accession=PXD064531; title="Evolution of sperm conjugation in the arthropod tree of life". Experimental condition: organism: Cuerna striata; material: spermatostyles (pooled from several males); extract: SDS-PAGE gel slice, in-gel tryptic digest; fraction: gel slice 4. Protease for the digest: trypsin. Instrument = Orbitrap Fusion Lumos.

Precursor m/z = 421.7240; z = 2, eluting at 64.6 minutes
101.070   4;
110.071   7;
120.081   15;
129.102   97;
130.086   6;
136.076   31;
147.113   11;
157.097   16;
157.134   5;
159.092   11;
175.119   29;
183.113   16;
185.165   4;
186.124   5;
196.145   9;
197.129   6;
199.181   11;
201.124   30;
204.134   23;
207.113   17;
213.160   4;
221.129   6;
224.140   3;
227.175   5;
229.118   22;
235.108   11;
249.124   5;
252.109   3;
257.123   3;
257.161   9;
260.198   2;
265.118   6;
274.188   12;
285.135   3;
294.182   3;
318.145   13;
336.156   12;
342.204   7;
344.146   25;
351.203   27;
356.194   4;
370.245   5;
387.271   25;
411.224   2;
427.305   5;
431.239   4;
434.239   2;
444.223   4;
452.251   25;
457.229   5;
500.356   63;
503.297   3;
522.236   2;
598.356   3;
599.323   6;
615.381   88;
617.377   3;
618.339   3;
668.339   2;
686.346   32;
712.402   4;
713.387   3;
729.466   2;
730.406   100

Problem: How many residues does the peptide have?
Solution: A total of 8 residues.

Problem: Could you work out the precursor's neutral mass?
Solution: From (m/z − 1.00728) × 2 we get 841.433 Da.

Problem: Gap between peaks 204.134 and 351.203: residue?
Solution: The difference is 147.069, which corresponds to phenylalanine (F), residue mass 147.068.

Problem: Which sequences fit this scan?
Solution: GVSFTFGK (confident, 99%)

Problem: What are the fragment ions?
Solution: 129.10 -> a2, 686.35 -> y6, 351.20 -> y3, 452.25 -> y4, 204.13 -> y2, 157.10 -> b2, 120.08 -> immonium F, 318.15 -> internal SFT-H2O, 336.16 -> internal SFT, 147.11 -> y1, 599.32 -> y5, 130.09 -> y1-NH3, 186.12 -> y2-H2O, 434.24 -> y4-H2O, 668.34 -> y6-H2O

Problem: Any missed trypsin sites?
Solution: No.

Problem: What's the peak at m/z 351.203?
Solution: m/z 351.203: y3, the last 3 residues (FGK), charge 1+.

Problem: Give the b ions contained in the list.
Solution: b2.